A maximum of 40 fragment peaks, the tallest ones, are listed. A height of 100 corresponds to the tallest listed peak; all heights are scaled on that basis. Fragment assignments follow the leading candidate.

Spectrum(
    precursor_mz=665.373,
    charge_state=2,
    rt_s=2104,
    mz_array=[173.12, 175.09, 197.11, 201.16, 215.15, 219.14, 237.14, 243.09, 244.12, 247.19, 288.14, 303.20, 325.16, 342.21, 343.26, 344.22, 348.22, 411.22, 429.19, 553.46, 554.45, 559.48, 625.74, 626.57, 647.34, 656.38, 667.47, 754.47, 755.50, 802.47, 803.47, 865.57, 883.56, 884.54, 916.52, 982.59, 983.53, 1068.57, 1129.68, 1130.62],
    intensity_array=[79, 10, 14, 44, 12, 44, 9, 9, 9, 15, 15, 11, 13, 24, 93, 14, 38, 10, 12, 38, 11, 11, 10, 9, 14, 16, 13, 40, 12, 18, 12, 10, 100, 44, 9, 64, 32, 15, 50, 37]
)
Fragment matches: 173.12 a2; 201.16 b2; 325.16 y3-H2O; 343.26 y3; 348.22 b3; 429.19 b4-H2O; 553.46 y5; 554.45 y5 isotope; 656.38 precursor-H2O 2+; 667.47 y6; 754.47 y7; 755.50 y7 isotope; 865.57 y8-H2O; 883.56 y8; 884.54 y8 isotope; 982.59 y9; 983.53 y9 isotope; 1129.68 y10; 1130.62 y10 isotope
Possible sequences:
1. SLFVESNPIPVK [0.99]
Chemical formula: C62H100N14O18
Calculated mass: 1328.7340 Da
Backbone bonds with an ion: 7 of 11
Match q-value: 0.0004
Precursor neutral mass: 1328.731 Da
Order taken from the database: S1-L2, P8-I9, P10-K12

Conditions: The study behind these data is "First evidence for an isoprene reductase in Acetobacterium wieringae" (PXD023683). Experimental condition: organism: enrichment culture (Acetobacterium wieringae and Comamonas sp.); material: cells; medium: H2/bicarbonate minimal medium; treatment: no isoprene; time: 10 days. The digest was prepared with trypsin. MS2 spectra: HCD, acquired on Orbitrap Fusion Lumos. Low-resolution MS/MS; allow 0.5 m/z on fragment masses.